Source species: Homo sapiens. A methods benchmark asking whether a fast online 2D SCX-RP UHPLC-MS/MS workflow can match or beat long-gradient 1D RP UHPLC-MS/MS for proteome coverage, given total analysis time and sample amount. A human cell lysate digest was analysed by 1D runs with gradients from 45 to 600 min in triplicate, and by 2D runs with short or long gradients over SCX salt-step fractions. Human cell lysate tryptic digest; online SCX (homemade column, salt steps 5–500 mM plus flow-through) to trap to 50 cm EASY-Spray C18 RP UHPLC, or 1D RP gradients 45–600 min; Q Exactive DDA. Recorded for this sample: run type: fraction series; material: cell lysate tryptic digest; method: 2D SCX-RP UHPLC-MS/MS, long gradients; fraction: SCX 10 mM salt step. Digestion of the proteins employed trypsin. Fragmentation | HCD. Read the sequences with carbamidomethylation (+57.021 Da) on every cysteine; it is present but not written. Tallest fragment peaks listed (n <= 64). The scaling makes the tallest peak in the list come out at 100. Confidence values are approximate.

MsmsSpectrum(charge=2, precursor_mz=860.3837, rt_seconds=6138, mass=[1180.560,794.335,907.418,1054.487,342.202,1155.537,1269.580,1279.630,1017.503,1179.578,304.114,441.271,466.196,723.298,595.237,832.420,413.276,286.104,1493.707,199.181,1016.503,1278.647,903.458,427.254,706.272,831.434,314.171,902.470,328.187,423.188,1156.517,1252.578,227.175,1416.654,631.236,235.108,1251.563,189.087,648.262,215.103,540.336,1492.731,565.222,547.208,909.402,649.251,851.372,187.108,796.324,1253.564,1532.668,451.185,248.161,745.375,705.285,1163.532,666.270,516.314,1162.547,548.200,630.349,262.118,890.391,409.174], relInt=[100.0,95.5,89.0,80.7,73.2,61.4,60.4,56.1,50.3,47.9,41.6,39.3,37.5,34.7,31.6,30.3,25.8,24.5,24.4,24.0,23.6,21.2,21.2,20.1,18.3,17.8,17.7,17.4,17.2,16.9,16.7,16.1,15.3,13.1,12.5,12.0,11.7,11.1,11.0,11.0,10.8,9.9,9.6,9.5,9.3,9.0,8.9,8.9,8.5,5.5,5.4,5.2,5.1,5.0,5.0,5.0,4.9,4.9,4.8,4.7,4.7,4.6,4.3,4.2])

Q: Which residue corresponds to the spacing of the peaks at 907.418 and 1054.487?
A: Gap 147.069: phenylalanine (F), residue mass 147.068.

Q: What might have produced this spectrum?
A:
#1 TSDFNTFLAQ(+0.98)EGCTK	99%

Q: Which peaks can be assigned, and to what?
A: b2 at 189.087 | y2 at 248.161 | int. FN at 262.118 | b3-H2O at 286.104 | b3 at 304.114 | int. LAQ(+0.98) at 314.171 | a4 at 423.188 | b4 at 451.185 | b5-H2O at 547.208 | b5-NH3 at 548.200 | b5 at 565.222 | b6-H2O at 648.262 | b6-NH3 at 649.251 | b6 at 666.270 | y6-H2O at 705.285 | y6-NH3 at 706.272 | y6 at 723.298 | y7 at 794.335 | b7-NH3 at 796.324 | prec-H2O++ at 851.372 | y8-NH3 at 890.391 | y8 at 907.418 | b8-NH3 at 909.402 | y9 at 1054.487 | y10 at 1155.537 | y11-H2O at 1251.563 | y11 at 1269.580 | y12 at 1416.654

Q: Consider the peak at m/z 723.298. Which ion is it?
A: Peak at m/z 723.298, assigned y6: the last 6 residues (QEGCTK), charge 1+.